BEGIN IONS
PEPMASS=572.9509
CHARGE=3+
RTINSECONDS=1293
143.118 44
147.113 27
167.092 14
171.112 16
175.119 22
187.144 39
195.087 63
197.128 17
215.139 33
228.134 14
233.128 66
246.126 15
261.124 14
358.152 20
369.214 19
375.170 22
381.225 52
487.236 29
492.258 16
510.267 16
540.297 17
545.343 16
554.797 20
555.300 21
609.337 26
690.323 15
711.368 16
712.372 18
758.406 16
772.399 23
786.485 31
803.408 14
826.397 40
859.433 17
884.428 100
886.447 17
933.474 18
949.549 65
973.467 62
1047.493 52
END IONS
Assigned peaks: [(147.113, "y1"), (381.225, "y3"), (510.267, "y4"), (609.337, "y5"), (772.399, "y6"), (859.433, "y7"), (973.467, "y8"), (487.236, "y8^2+"), (215.139, "b2"), (492.258, "y4-18"), (197.128, "b2-18"), (187.144, "a2")]
Candidate: LTLNC(+71.04)QNSYVEPHK (0.70)
Observed mass: 1715.831 Da

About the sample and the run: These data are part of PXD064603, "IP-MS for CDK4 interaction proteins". Sample origin: Homo sapiens. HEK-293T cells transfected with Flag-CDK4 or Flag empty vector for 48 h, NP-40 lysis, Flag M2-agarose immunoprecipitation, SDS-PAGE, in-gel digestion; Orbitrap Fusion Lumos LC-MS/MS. Sample conditions: strain: HEK-293T; material: cells; genotype: Flag-CDK4 overexpression; treatment: anti-Flag immunoprecipitation; time: 48 h after transfection; extract: Flag M2-agarose pull-down, SDS-PAGE. Proteins were subjected to digestion with trypsin. MS2 spectra: HCD, acquired on Orbitrap Fusion Lumos.